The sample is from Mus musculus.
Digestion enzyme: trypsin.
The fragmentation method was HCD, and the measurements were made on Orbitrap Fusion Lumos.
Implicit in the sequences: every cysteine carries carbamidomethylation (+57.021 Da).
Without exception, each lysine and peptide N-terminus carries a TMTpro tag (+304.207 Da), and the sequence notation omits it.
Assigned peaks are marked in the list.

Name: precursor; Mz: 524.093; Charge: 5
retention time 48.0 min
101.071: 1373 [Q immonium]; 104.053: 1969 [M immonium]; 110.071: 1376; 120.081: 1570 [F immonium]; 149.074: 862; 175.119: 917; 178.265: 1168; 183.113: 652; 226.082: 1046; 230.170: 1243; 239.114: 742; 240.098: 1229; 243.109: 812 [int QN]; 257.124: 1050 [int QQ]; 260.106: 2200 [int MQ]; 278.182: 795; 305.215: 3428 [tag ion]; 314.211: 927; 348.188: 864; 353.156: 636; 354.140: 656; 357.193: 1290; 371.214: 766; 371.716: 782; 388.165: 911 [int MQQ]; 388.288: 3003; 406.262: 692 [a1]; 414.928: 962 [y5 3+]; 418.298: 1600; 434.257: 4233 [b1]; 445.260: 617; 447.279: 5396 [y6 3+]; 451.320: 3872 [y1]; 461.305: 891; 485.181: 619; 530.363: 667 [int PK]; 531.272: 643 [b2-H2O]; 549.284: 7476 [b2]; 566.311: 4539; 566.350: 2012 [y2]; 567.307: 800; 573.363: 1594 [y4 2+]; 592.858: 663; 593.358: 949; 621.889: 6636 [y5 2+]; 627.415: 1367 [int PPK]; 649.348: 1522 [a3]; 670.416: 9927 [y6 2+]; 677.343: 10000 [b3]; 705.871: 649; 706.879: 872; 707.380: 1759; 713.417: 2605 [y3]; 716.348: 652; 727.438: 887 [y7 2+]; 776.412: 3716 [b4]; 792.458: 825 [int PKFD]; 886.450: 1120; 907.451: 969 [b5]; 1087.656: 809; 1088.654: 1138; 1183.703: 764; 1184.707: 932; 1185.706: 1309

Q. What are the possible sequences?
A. {"EDQVMQQNPPKFDK": "very high, 99%"}

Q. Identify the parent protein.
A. Myosin-6 (Myh6, Q02566), residues 73 to 86; number of other genes with the same peptide: 1.